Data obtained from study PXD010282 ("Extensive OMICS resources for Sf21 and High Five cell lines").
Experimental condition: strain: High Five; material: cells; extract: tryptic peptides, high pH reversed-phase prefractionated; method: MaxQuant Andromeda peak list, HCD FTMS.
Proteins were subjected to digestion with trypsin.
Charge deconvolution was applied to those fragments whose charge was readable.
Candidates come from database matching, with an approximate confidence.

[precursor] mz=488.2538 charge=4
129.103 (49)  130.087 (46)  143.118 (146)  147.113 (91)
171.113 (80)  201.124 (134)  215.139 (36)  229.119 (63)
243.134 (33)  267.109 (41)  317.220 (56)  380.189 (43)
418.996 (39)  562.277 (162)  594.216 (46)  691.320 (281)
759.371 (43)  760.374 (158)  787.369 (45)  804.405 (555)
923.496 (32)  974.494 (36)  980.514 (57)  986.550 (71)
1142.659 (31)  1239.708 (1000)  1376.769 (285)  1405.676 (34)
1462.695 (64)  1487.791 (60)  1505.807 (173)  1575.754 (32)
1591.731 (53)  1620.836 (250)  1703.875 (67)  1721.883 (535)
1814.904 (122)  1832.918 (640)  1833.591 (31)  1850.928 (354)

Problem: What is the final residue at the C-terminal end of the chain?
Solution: K = lysine.

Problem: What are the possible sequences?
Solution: VETDEHPRPQTTIEGLK
Estimated probability: 99%

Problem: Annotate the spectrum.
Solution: 147.11 y1, 317.22 y3, 986.55 y9, 1142.66 y10, 1239.71 y11, 1376.77 y12, 1505.81 y13, 1620.84 y14, 1721.88 y15, 1850.93 y16, 229.12 b2, 129.10 y1-H2O, 130.09 y1-NH3, 1487.79 y13-H2O, 1703.88 y15-H2O, 1832.92 y16-H2O, 201.12 a2, 143.12 int. GL-CO, 171.11 int. GL, 215.14 int. TI, 243.13 int. IE, 267.11 int. EH

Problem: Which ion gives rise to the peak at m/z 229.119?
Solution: m/z 229.119, ion b2, the first 2 residues (VE), charge 1+.

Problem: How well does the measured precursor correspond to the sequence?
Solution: m/z calculated: 488.2536. Resulting error: +0.3 ppm.

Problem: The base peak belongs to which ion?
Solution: The peak at m/z 1239.708 is assigned to y11, which represents the last 11 residues (PRPQTTIEGLK), charge 1+.